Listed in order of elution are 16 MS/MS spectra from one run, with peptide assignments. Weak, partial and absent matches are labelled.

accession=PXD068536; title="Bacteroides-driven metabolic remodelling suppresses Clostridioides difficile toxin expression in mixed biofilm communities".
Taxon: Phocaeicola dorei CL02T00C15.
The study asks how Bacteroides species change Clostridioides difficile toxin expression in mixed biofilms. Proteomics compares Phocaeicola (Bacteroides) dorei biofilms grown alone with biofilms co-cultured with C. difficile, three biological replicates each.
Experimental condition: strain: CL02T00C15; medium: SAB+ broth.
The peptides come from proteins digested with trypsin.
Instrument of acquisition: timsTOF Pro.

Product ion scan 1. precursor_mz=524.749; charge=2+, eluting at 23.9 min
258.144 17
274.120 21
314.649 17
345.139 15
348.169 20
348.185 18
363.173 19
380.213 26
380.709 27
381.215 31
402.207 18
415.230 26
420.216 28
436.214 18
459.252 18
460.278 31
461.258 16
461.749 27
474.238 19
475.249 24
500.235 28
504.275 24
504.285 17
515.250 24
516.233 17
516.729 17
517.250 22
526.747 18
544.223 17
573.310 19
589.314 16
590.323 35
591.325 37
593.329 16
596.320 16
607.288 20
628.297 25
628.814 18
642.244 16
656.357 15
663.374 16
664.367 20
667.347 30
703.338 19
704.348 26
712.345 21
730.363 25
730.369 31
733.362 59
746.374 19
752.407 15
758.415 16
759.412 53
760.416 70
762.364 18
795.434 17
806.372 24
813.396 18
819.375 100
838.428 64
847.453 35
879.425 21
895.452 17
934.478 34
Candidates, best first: none found

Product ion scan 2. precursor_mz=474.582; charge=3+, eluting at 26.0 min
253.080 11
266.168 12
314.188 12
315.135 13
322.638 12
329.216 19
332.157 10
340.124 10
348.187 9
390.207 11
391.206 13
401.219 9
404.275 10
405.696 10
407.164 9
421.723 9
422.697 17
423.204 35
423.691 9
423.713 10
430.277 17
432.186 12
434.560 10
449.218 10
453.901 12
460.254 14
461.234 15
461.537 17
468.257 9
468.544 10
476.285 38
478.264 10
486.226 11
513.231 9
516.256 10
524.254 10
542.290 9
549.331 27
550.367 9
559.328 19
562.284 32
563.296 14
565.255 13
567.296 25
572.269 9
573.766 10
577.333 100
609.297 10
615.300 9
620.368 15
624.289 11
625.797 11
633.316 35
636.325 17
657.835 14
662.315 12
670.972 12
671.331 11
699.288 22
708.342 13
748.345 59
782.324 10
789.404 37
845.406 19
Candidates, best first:
* KVTFTPDATN(deam)AQK [0.70]
* KVTFTPDATNAQ(deam)K [0.25]
Same sequence; the site is what is uncertain.
Fragment annotation for the leading candidate: y4 (461.234) | y5 (562.284) | y6 (633.316) | y7 (748.345) | y8 (845.406) | y8(2+) (423.204) | b3 (329.216) | b4 (476.285) | b5 (577.333) | b7 (789.404) | y6-H2O (615.300) | b5-H2O (559.328) | b8-H2O(2+) (421.723)

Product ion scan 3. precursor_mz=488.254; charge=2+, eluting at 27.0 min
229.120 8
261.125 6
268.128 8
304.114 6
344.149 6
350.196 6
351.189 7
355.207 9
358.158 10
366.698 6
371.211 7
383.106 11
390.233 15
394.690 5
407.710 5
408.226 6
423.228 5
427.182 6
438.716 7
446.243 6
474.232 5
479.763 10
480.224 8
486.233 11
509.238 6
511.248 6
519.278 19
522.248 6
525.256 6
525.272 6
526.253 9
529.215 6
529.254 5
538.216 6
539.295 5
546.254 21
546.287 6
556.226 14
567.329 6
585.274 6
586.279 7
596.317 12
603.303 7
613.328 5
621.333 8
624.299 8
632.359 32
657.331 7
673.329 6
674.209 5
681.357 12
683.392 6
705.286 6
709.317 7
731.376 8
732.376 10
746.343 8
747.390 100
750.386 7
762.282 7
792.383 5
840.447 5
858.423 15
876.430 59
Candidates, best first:
* IDDLEN(deam)KK [0.35]
* another sequence or form [0.65]
Fragment annotation: y3 (390.233) | y4 (519.278) | y5 (632.359) | y6 (747.390) | b2 (229.120) | b3 (344.149) | b5 (586.279)

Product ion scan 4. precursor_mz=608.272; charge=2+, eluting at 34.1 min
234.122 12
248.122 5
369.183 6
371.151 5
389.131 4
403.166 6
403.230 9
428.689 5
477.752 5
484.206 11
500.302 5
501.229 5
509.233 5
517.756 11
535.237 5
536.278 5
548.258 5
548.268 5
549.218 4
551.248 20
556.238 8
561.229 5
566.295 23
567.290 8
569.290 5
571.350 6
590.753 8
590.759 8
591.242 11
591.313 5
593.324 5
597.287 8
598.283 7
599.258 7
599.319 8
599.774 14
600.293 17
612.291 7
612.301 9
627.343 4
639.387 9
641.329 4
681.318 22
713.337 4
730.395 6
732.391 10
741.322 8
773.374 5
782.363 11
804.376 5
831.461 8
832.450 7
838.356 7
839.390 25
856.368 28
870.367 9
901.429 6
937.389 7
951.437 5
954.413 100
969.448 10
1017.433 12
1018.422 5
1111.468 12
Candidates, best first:
* NFN(deam)GTDYIDR [0.90]
Theoretical neutral mass: 1214.5204 Da; Protein match: 3-oxoacyl-[acyl-carrier-protein] synthase 2 (fabF, A0A5C6KU96); Protein's organism: Phocaeicola dorei
Fragment annotation: y3 (403.230) | y4 (566.295) | y5 (681.318) | y6 (782.363) | y7 (839.390) | y8 (954.413) | y9(2+) (551.248) | y8-NH3 (937.389) | a2 (234.122) | parent-H2O(2+) (599.258) | internal N(deam)GTD (389.131)

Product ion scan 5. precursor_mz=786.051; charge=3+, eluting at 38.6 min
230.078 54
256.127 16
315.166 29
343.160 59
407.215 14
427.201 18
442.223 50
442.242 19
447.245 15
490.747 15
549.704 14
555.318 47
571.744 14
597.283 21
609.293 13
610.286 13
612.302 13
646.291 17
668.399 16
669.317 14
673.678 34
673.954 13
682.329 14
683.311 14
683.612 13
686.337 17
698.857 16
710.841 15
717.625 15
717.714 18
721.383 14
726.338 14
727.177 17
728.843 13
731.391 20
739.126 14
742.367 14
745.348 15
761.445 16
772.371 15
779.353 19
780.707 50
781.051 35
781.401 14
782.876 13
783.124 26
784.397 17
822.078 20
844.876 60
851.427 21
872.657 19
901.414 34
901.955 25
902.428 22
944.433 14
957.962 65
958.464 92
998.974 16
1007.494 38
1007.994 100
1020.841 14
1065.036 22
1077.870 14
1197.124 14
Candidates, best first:
* N(deam)NIVLLMGHGNPDENYNANKK [0.65]
* NN(deam)IVLLMGHGNPDENYNANKK [0.25]
Same sequence; the site is what is uncertain.
Fragment annotation for the leading candidate: y7 (851.427) | y8(2+) (490.747) | y12(2+) (682.329) | y14(2+) (779.353) | y15(2+) (844.876) | y16(2+) (901.414) | y17(2+) (957.962) | y18(2+) (1007.494) | b2 (230.078) | b3 (343.160) | b4 (442.223) | b5 (555.318) | b6 (668.399) | y18-NH3(2+) (998.974) | a3 (315.166) | y17(2+) 13C (958.464)

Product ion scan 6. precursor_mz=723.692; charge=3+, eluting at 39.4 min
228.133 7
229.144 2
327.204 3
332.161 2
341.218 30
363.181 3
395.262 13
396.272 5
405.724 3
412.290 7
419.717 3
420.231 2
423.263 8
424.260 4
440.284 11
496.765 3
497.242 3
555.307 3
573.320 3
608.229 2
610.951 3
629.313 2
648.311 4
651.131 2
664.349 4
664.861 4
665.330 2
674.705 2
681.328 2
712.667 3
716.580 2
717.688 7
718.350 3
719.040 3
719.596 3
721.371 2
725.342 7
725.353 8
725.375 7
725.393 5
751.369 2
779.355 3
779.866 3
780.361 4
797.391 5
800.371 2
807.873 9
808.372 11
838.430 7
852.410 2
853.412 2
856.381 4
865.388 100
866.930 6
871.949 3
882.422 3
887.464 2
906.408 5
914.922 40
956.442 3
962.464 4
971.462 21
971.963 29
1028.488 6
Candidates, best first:
* LNLVN(deam)GGGDAYNKGDYADALK [0.85]
* another sequence or form [0.15]
Theoretical neutral mass: 2168.0386 Da
Fragment annotation: y8 (852.410) | y11(2+) (629.313) | y15(2+) (779.355) | y16(2+) (807.873) | y17(2+) (865.388) | y18(2+) (914.922) | y19(2+) (971.462) | y20(2+) (1028.488) | b2 (228.133) | b3 (341.218) | b4 (440.284) | b5 (555.307) | y17-H2O(2+) (856.381) | y18-NH3(2+) (906.408) | y19-H2O(2+) (962.464) | b4-NH3 (423.263) | a4 (412.290) | parent-H2O(3+) (717.688) | internal NLV (327.204) | y16(2+) 13C (808.372) | y8 13C (853.412) | y19(2+) 13C (971.963)

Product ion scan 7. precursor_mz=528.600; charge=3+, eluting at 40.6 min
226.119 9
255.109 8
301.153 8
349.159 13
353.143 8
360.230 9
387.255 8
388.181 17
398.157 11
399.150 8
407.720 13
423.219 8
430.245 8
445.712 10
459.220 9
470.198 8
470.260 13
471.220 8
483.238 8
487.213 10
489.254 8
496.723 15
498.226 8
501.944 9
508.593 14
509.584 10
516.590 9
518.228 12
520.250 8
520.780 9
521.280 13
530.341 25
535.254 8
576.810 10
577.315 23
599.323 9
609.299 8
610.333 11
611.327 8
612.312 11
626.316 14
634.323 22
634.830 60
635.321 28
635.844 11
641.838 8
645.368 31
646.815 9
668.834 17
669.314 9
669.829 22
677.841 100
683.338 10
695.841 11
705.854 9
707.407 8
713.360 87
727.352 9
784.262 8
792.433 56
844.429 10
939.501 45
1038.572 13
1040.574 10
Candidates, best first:
* GTASN(deam)NVFFDINKR [0.70]
* GTASNN(deam)VFFDINKR [0.25]
Same sequence; the site is what is uncertain.
Fragment annotation for the leading candidate: y4 (530.341) | y5 (645.368) | y6 (792.433) | y7 (939.501) | y7(2+) (470.260) | y8 (1038.572) | y9(2+) (576.810) | y10(2+) (634.323) | y11(2+) (677.841) | y12(2+) (713.360) | y11-H2O(2+) (668.834)

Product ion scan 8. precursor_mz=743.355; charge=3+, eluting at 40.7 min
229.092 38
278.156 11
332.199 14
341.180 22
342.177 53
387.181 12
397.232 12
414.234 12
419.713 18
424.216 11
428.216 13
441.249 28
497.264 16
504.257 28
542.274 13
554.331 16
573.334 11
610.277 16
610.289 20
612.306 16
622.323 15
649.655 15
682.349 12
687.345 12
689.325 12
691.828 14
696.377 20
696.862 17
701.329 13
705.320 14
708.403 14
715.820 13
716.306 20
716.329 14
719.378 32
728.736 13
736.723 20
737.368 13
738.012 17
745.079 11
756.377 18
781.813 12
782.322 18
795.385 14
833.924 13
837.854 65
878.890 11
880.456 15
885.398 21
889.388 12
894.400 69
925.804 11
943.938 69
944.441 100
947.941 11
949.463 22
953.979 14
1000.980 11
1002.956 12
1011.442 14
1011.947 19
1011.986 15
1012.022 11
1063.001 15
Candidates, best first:
* NNIVLLMGHGNPDENYN(deam)ANK [0.40]
* NNIVLLMGHGNPDENYNAN(deam)K [0.25]
* NNIVLLMGHGNPDEN(deam)YNANK [0.05]
* another sequence or form [0.30]
Same sequence; the site is what is uncertain.
Fragment annotation for the leading candidate: y3 (332.199) | y5 (610.289) | y15(2+) (837.854) | y16(2+) (894.400) | y17(2+) (943.938) | b2 (229.092) | b3 (342.177) | b4 (441.249) | b5 (554.331) | y16-H2O(2+) (885.398) | b4-NH3 (424.216) | b12-NH3(2+) (622.323) | y17(2+) 13C (944.441)

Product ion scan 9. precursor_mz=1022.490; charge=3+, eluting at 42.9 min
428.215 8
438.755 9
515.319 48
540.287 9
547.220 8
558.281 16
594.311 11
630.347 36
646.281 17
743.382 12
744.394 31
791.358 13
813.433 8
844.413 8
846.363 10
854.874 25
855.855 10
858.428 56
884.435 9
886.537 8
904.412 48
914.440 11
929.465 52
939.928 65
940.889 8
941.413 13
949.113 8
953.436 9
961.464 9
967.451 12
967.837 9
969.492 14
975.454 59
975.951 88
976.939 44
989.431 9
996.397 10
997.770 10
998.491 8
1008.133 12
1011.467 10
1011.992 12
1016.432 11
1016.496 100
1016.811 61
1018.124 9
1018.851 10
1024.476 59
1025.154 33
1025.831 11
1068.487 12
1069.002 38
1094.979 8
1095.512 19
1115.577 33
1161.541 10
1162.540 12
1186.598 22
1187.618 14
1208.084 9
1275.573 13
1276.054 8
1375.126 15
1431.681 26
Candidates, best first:
* SQAEMVGDNYDKIEQVAAVSANNDPTIGK at M+1 [0.90]
Theoretical neutral mass: 3063.4455 Da
Fragment annotation: y5 (515.319) | y6 (630.347) | y7 (744.394) | y8 (858.428) | y9 (929.465) | y10 (1016.496) | y11 (1115.577) | y11(2+) (558.281) | y12 (1186.598) | b5 (547.220) | b6 (646.281) | b15(2+) (854.874) | b16(2+) (904.412) | b17(2+) (939.928) | b18(2+) (975.454) | b20(2+) (1068.487) | b24(2+) (1275.573) | y10-H2O (998.491) | b15-NH3(2+) (846.363) | b21-NH3(2+) (1095.512) | internal EQVA (428.215) | b18(2+) 13C (975.951)

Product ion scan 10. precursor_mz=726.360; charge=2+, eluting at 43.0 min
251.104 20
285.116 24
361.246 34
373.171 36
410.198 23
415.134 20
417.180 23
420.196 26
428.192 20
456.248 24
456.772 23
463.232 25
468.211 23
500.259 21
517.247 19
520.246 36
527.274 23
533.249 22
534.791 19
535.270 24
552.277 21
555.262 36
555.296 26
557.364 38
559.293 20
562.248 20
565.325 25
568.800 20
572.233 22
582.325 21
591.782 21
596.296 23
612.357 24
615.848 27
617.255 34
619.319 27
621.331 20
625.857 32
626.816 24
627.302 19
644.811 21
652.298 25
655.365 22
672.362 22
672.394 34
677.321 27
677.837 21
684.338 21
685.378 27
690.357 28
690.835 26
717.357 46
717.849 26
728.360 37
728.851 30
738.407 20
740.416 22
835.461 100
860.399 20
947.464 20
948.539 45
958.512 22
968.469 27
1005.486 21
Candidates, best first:
* AEN(deam)GMIYDPVTIK [0.95]
Theoretical neutral mass: 1450.7014 Da; Protein match: Inosine-5'-monophosphate dehydrogenase (guaB, A0A5C6KBA1); Protein's organism: Phocaeicola dorei
Fragment annotation: y3 (361.246) | y5 (557.364) | y6 (672.394) | y7 (835.461) | y8 (948.539) | y10(2+) (568.800) | y12(2+) (690.835) | b6 (617.255) | y6-NH3 (655.365) | parent-H2O(2+) (717.357) | parent-NH3(2+) (717.849) | internal N(deam)GMI (417.180)

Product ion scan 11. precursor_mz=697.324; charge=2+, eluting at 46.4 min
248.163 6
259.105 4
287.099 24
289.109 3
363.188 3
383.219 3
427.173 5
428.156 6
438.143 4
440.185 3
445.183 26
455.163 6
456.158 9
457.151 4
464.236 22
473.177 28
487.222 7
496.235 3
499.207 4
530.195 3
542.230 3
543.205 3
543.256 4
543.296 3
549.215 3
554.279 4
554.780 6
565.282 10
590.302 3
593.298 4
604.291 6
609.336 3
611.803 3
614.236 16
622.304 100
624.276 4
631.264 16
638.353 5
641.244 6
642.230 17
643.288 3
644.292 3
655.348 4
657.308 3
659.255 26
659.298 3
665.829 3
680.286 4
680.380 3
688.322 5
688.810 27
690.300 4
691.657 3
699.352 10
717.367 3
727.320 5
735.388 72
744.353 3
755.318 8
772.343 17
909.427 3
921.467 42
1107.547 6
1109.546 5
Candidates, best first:
* N(deam)GNWWIGTTDTK [0.90]
* NGN(deam)WWIGTTDTK [0.05]
Same sequence; the site is what is uncertain.
Theoretical neutral mass: 1392.6310 Da
Fragment annotation for the leading candidate: y2 (248.163) | y3 (363.188) | y4 (464.236) | y5 (565.282) | y6 (622.304) | y7 (735.388) | y8 (921.467) | y9 (1107.547) | y9(2+) (554.279) | b3 (287.099) | b4 (473.177) | b5 (659.255) | b6 (772.343) | y6-H2O (604.291) | b4-H2O (455.163) | b5-H2O (641.244) | b5-NH3 (642.230) | b6-NH3 (755.318) | a3 (259.105) | a4 (445.183) | a5 (631.264) | parent-H2O(2+) (688.322) | parent-NH3(2+) (688.810)

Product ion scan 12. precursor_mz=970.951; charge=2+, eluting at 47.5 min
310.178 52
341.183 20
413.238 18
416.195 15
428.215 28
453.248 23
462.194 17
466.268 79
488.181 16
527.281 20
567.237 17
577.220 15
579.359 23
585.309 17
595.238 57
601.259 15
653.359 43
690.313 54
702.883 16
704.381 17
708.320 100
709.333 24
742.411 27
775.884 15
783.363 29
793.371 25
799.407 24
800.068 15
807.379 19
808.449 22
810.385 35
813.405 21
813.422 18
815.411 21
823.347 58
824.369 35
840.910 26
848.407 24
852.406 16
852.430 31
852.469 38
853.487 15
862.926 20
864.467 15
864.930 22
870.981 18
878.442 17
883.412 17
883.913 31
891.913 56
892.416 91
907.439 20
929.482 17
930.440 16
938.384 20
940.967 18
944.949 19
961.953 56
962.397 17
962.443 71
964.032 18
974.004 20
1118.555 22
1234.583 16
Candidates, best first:
* ASYGTDLDN(deam)NFYLGVYK [0.70]
* ASYGTDLDNN(deam)FYLGVYK [0.30]
Same sequence; the site is what is uncertain.
Fragment annotation for the leading candidate: y2 (310.178) | y4 (466.268) | y5 (579.359) | y6 (742.411) | y9 (1118.555) | y14(2+) (810.385) | y15(2+) (891.913) | b6 (595.238) | b7 (708.320) | b8 (823.347) | b9 (938.384) | y15-NH3(2+) (883.412) | b5-H2O (462.194) | b6-H2O (577.220) | b7-H2O (690.313) | parent-H2O(2+) (961.953) | parent-NH3(2+) (962.443) | y15-NH3(2+) 13C (883.913) | y15(2+) 13C (892.416)

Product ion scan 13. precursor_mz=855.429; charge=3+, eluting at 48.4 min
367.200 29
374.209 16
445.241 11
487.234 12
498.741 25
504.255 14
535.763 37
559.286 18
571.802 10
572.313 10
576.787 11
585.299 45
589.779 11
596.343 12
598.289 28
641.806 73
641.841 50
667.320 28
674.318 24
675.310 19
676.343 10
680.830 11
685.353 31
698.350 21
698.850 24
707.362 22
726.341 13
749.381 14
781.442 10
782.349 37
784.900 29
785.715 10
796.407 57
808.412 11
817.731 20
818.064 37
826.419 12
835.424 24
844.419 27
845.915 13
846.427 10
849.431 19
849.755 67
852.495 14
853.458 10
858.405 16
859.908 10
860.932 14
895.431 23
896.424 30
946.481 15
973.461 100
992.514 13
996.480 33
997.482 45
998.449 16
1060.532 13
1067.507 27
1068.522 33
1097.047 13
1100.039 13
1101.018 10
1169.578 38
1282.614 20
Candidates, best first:
* LPYANN(deam)GLEPVISQATIDYHYGK [0.50]
* PLYANN(deam)GLEPVISQATIDYHYGK [0.45]
These differ by one swap of neighbours.
Fragment annotation for the leading candidate: y3 (367.200) | y4 (504.255) | y5 (667.320) | y6 (782.349) | y7 (895.431) | y8 (996.480) | y8(2+) (498.741) | y9 (1067.507) | y10(2+) (598.289) | y11 (1282.614) | y11(2+) (641.806) | y12(2+) (698.350) | y14(2+) (796.407) | y15(2+) (860.932) | y19(2+) (1060.532) | y22(3+) (817.731) | b3 (374.209) | b4 (445.241) | b5 (559.286) | b6 (674.318) | b8 (844.419) | b9 (973.461) | b11 (1169.578) | y4-NH3 (487.234) | y10-NH3(2+) (589.779) | b8-H2O (826.419) | parent-H2O(3+) (849.431) | parent-NH3(3+) (849.755) | internal PVISQA (596.343) | y12(2+) 13C (698.850) | y22(3+) 13C (818.064)

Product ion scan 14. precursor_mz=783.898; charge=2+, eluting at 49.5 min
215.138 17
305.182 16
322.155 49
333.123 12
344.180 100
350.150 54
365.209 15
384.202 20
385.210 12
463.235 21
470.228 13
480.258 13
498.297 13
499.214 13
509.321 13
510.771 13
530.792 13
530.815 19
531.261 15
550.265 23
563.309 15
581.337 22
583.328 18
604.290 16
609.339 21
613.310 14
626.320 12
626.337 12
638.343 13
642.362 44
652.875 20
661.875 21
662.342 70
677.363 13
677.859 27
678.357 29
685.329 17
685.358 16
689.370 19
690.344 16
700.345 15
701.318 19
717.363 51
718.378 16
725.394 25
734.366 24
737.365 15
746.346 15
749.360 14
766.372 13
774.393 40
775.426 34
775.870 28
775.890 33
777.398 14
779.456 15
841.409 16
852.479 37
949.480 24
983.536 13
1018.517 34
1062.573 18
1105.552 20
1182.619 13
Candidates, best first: none found

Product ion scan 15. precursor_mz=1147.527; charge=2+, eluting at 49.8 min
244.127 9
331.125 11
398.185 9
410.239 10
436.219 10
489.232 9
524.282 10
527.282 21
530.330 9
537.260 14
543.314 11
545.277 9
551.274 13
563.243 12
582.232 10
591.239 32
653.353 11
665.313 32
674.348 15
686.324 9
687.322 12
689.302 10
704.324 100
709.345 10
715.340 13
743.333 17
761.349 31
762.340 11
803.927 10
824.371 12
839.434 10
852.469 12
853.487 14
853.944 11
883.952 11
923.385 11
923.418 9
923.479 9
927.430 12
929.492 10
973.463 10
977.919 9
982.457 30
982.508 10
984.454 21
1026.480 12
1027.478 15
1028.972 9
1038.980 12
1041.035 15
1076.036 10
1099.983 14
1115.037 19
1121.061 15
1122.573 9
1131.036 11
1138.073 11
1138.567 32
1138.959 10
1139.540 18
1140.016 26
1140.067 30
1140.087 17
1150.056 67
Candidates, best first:
* DGASPYIGPN(deam)GNWWINTSDTK [0.55]
* DGASPYIGPNGN(deam)WWINTSDTK [0.15]
* another sequence or form [0.30]
Fragment annotation for the leading candidate: y5 (551.274) | y6 (665.313) | y17(2+) (982.457) | b4 (331.125) | b6 (591.239) | b7 (704.324) | b8 (761.349) | y17-H2O(2+) (973.463) | b7-H2O (686.324) | b8-H2O (743.333) | a6 (563.243)

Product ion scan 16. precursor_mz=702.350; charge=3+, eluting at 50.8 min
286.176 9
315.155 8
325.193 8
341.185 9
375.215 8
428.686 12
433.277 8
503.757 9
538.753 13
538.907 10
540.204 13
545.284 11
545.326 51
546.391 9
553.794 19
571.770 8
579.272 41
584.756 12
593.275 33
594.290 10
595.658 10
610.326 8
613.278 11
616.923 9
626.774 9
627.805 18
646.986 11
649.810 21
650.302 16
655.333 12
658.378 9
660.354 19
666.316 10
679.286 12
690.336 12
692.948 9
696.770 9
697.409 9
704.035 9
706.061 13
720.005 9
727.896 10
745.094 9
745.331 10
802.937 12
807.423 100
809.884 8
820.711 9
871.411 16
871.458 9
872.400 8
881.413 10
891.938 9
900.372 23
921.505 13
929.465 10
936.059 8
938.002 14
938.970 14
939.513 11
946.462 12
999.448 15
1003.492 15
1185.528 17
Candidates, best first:
* VNFVHN(deam)GTEWLFDPTVTK [0.80]
* another sequence or form [0.20]
Fragment annotation: y5 (545.326) | y6 (660.354) | y7 (807.423) | y9(2+) (553.794) | y16(2+) (946.462) | y17(2+) (1003.492) | b9 (999.448) | b10 (1185.528) | b10(2+) (593.275) | b11(2+) (649.810) | y9-NH3(2+) (545.284) | b10-NH3(2+) (584.756)